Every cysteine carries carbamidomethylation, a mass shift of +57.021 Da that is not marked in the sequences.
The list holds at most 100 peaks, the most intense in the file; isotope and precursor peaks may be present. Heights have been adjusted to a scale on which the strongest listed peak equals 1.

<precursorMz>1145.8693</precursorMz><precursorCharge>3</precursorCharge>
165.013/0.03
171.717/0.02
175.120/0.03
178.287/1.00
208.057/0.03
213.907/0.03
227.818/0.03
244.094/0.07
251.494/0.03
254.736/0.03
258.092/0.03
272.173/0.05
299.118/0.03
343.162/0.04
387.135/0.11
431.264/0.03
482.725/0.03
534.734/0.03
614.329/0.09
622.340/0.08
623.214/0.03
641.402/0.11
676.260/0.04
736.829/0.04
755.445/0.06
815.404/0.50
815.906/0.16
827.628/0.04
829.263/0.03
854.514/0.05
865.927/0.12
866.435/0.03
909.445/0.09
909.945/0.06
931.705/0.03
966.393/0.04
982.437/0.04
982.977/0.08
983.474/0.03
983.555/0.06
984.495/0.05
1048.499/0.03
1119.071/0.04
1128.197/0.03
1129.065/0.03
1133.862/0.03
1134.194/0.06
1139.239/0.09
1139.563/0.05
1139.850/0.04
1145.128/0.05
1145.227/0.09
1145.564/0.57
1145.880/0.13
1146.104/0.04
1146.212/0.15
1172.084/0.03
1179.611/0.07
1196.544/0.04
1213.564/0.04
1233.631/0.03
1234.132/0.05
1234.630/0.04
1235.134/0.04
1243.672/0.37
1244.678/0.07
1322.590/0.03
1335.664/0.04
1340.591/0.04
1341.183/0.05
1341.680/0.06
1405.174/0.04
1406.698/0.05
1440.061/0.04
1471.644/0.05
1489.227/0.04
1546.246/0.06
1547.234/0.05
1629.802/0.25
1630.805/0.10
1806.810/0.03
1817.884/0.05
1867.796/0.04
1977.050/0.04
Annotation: 175.120 is y1, 431.264 is y3, 641.402 is y5, 755.445 is y6, 854.514 is y7, 983.555 is y8, 1243.672 is y10, 622.340 is y10^2, 1629.802 is y13, 815.404 is y13^2, 865.927 is y14^2, 1817.884 is y15, 909.445 is y15^2, 982.977 is y16^2, 1048.499 is y17^2, 343.162 is b3, 982.437 is b9, 1340.591 is b12, 1471.644 is b13, 1322.590 is b12-H2O, 258.092 is int PC, 387.135 is int PCE, 815.906 is y13^2+i, 866.435 is y14^2+i, 909.945 is y15^2+i, 983.474 is y16^2+i, 1244.678 is y10+i, 1630.805 is y13+i
First choice: NDLSYAGNFLNMMFSTPCEPYEVNPILE[Methyl]R (85%)
PTMs: methylation on E28 | Theoretical neutral mass: 3434.5621 Da | Error: +7.0 ppm | Bonds covered: 14 of 28 | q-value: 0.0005 | Protein's organism: Escherichia coli | Neutral mass: 3434.586 Da | Residues whose order the peaks leave open: N1-L3, S4-F9, L10-M12, P17-E19, P20-Y21, P25-I26, L27-E28

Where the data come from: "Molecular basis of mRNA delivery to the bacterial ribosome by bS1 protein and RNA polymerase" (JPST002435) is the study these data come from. The sample was prepared from Escherichia coli. The protease used was trypsin. Mass spectrometer Orbitrap Fusion Lumos, fragmentation HCD.